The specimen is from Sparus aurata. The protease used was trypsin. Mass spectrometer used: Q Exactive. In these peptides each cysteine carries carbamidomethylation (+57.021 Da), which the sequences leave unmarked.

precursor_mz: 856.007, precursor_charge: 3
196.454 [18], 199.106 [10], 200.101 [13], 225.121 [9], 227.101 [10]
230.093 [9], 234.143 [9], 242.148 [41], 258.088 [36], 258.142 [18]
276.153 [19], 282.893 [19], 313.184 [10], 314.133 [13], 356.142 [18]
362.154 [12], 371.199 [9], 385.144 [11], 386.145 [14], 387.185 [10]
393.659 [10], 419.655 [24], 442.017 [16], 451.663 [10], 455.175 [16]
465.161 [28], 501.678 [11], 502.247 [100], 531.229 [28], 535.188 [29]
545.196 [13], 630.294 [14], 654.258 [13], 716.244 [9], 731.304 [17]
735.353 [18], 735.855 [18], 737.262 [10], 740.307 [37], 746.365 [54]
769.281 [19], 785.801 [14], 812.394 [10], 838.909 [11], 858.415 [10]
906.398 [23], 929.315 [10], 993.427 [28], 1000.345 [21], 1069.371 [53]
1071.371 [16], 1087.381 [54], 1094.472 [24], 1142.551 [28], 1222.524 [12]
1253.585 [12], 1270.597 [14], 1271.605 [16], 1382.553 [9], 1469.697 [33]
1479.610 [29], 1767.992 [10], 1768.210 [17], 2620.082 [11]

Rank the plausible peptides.
#1 HSHYEDCASPCQTSCPFPEEK [99%]

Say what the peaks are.
199.106 internal PE-CO, 227.101 internal PE, 230.093 internal PC-CO, 258.088 internal PC, 258.142 y2-H2O, 276.153 y2, 356.142 internal PEE, 362.154 b3, 385.144 b6++, 386.145 internal PCQ, 387.185 y3-H2O, 465.161 b7++, 502.247 y4, 535.188 b9-H2O++, 545.196 internal HYED, 654.258 b5, 731.304 y12-H2O++, 740.307 y12++, 746.365 y6, 769.281 b6, 906.398 y7, 929.315 b7, 993.427 y8, 1000.345 b8, 1069.371 b9-H2O, 1087.381 b9, 1094.472 y9, 1222.524 y10, 1382.553 y11, 1479.610 y12
Looks chimeric with: LQAQQDAVNIVCHSK/2 at m/z 855.93, with 234.143 y2, 242.148 b2, 313.184 b3, 371.199 y3, 531.229 y4, 630.294 y5, 1142.551 y10, 1469.697 y13